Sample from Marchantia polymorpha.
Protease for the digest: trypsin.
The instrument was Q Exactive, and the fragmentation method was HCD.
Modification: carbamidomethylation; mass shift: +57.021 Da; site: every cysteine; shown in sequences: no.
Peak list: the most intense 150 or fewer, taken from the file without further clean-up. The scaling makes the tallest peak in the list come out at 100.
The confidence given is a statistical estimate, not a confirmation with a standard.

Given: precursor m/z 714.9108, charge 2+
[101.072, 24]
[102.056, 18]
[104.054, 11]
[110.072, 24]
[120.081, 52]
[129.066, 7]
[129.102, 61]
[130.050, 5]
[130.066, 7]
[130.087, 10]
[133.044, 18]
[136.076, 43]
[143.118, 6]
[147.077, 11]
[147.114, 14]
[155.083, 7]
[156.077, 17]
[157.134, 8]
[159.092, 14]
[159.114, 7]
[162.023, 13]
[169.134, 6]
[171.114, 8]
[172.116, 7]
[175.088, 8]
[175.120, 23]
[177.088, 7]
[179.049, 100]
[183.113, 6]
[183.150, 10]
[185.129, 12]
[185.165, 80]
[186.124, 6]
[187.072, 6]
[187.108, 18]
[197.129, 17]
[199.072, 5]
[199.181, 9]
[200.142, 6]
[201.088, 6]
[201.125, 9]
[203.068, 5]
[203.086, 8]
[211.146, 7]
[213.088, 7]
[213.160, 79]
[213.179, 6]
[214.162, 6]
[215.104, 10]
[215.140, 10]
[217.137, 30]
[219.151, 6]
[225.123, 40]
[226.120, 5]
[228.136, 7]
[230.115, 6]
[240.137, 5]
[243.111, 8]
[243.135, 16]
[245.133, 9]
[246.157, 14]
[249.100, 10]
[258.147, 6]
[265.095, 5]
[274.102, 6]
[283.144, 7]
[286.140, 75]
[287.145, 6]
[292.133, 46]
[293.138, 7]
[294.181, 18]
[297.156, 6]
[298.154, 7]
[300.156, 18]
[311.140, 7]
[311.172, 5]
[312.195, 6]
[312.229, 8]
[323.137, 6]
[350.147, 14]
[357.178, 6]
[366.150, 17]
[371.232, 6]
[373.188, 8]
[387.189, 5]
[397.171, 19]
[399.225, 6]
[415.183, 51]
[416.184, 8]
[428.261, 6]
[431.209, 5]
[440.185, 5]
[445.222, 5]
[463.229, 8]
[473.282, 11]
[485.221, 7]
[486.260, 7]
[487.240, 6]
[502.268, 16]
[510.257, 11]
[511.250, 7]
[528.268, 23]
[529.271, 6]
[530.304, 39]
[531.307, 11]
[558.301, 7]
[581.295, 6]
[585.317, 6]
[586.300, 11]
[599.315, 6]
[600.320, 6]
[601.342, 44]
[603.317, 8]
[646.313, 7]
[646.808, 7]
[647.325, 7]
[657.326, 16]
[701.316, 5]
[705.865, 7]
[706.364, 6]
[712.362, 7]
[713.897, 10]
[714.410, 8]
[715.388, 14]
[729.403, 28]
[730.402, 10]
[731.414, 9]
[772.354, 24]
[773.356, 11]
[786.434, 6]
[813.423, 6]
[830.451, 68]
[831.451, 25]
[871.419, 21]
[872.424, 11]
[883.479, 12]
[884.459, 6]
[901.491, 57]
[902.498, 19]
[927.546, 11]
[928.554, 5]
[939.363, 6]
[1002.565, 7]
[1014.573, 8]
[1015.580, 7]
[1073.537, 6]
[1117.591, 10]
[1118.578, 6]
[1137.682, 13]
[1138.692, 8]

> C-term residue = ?
C = cysteine.

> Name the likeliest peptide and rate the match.
  VLVDTGLKTPIIC, 0.99

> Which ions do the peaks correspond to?
133.04 is C(cam) immonium; 179.05 is y1; 185.17 is a2; 213.16 is b2; 214.16 is b2 13C; 274.10 is internal-DTG; 292.13 is y2; 293.14 is y2 13C; 312.23 is b3; 387.19 is internal-DTGL; 502.27 is y4; 603.32 is y5; 927.55 is b9; 928.55 is b9 13C; 1002.57 is y9; 1117.59 is y10; 1137.68 is b11; 1138.69 is b11 13C

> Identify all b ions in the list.
b2, b3, b9 and b11.

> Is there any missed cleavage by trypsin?
missed=1; after K8.

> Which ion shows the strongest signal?
The peak at m/z 179.049 is y1: the last residue (C), charge 1+.

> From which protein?
Small ribosomal subunit protein bS1m (RPS1, P26863), residues 34 to 46.